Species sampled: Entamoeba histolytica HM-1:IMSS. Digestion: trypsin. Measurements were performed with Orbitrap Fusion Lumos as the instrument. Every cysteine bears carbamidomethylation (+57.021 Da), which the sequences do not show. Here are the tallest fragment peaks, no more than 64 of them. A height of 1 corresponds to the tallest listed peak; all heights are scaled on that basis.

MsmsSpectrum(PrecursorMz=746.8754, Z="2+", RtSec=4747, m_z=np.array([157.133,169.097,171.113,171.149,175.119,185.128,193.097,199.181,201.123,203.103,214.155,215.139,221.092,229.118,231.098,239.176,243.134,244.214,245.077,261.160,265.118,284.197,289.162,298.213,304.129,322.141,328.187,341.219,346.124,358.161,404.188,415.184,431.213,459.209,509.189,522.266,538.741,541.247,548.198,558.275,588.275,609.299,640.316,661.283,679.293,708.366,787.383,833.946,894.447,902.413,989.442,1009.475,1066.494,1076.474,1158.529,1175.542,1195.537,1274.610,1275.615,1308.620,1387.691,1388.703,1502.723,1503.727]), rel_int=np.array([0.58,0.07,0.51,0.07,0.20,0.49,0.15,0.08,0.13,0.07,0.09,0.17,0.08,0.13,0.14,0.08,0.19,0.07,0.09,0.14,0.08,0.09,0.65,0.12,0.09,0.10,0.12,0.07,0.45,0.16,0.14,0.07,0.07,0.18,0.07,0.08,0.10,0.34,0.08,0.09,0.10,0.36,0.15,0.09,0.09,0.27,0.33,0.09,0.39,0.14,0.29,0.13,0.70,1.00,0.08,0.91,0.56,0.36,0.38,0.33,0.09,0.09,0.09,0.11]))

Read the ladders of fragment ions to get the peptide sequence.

From precursor m/z 746.8754 and charge 2+, the neutral mass comes to 1491.736 Da.

Start at 19.018 (water plus a proton) and follow the y series from the C-terminus:
y1 175.119: +156.101 = R
y ion 522.266: +347.147 = an unresolved gap
y ion 609.299: +87.033 = S
y ion 708.366: +99.067 = V
y ion 894.447: +186.081 = W
y ion 1009.475: +115.028 = D
y ion 1066.494: +57.019 = G
y ion 1195.537: +129.043 = E
y ion 1308.620: +113.083 = L/I
From: last y ion; to: whole peptide (MH+); difference: 184.12 = tentatively A + L/I, order unknown

b-ion series, N-terminus onward, starting at 1.007 (a proton):
b2 185.128: +184.121 = tentatively A + L/I, order unknown
b3 298.213: +113.085 = L/I

Result: (184.121 Da)LEGDWVS(347.147 Da)R, incomplete where a mass is shown. Read L as L or I.

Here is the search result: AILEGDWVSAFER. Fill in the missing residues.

AI accounts for the 184.121 gap (calc. 184.121).
AFE accounts for the 347.147 gap (calc. 347.148).
Total: 1491.736 Da calculated, 1491.736 Da from the precursor.

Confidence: 99%
Ions assigned: a2 at 157.133 | y1 at 175.119 | b2 at 185.128 | b3 at 298.213 | int. LEGD at 415.184 | y4 at 522.266 | y5 at 609.299 | y6 at 708.366 | y7 at 894.447 | y8 at 1009.475 | y9 at 1066.494 | y10 at 1195.537 | y11 at 1308.620
Likely co-fragmented peptide: GILGYTEDLVVSSDFVHDNR [z=3] - b2 at 171.113 | b3 at 284.197 | y2 at 289.162 | b4 at 341.219 | y3 at 404.188 | y4 at 541.247 | y5 at 640.316 | y6 at 787.383 | y7 at 902.413 | y8 at 989.442 | y9 at 1076.474 | y10 at 1175.542 | y11 at 1274.610 | y12 at 1387.691 | y13 at 1502.723